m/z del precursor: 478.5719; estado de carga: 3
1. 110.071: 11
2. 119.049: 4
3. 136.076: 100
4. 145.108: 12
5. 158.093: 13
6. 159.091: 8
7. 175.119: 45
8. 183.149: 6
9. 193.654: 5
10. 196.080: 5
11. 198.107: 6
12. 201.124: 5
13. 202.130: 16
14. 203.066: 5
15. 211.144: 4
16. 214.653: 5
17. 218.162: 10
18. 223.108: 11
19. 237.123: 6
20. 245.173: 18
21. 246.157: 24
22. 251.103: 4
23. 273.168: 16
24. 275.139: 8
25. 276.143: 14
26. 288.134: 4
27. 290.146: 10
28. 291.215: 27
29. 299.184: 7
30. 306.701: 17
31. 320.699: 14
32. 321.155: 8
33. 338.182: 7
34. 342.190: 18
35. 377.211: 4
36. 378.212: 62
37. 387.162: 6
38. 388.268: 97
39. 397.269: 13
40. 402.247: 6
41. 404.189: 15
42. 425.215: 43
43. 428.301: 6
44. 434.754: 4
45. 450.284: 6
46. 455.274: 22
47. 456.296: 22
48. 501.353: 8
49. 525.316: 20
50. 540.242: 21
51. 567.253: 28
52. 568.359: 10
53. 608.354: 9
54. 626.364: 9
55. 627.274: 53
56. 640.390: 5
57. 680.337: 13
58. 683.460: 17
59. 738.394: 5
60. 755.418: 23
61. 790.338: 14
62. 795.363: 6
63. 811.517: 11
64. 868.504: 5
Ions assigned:
immonium Y	136.076
y(5)	627.274
y(1)	175.119
y(3)	425.215
b(1)	246.157
b(3)	456.296
y(4)	540.242
b(4)-H2O	525.316
y(6)	790.338
y(1)-NH3	158.093
cleaved tag	145.108
a(1)	218.162
b(5)-H2O	626.364
y(2)-NH3	321.155
y(2)	338.182
a(3)	428.301
y(6)-NH3++	387.162
Match: (+144.10)-TPISTYSDSYR
Confidence: 99%
Other possibilities: none in contention
Modifications: an iTRAQ 4-plex tag on the N-terminus | Chemical formula: C60[13C]3H96N15[15N]O22 | Mass error: -1.2 ppm | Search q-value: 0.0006 | Protein: Sperm microtubule inner protein 6 (SPMIP6, Q2MH31) | Species: Mus musculus

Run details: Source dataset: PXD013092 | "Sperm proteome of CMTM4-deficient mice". organism=Mus musculus. Conditions of this sample: material: sperm; itraq mix: Cmtm4 knockout and wild type. The digesting enzyme was trypsin. Data acquired on Q Exactive.